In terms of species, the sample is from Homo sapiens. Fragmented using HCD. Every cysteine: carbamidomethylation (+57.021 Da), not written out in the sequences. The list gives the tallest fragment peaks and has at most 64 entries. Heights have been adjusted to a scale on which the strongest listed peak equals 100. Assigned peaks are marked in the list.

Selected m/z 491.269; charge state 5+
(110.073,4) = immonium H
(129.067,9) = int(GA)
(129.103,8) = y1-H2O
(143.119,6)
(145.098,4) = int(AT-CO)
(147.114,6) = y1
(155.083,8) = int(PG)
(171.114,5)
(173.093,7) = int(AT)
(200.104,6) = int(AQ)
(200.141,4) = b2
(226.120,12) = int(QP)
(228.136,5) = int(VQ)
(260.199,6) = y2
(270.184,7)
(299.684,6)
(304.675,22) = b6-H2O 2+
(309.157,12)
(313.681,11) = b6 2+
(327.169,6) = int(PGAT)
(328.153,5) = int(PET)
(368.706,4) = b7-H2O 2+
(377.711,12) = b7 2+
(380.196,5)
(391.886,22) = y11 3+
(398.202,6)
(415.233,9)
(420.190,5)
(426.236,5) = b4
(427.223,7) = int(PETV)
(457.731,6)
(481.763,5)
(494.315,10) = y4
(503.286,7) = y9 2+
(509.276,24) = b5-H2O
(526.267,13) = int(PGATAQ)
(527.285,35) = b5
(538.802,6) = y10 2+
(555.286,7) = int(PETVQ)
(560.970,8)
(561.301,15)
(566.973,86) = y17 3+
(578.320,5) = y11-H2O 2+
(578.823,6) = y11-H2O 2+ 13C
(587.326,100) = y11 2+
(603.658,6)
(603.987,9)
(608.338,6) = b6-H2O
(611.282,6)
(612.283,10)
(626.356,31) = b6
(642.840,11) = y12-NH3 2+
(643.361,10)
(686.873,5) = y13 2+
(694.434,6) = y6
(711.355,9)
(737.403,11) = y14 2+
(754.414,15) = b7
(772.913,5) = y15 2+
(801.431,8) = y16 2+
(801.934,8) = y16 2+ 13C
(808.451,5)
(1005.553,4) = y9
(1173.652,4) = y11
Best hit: KAPETVQPGATAQPASSHSLPHIK - firm
Formula: C107H174N32O34 | Theoretical neutral mass: 2451.2870 Da | Intensity explained: 80% | Protein match: SHC-transforming protein 4 (SHC4, Q6S5L8) | Residues: 495-518 | Organism: Homo sapiens | Precursor neutral mass: 2451.309 Da | Stretches of unproven order: K1-A2, P3-E4, A12-Q13, S16-H18, S19-L20, P21-H22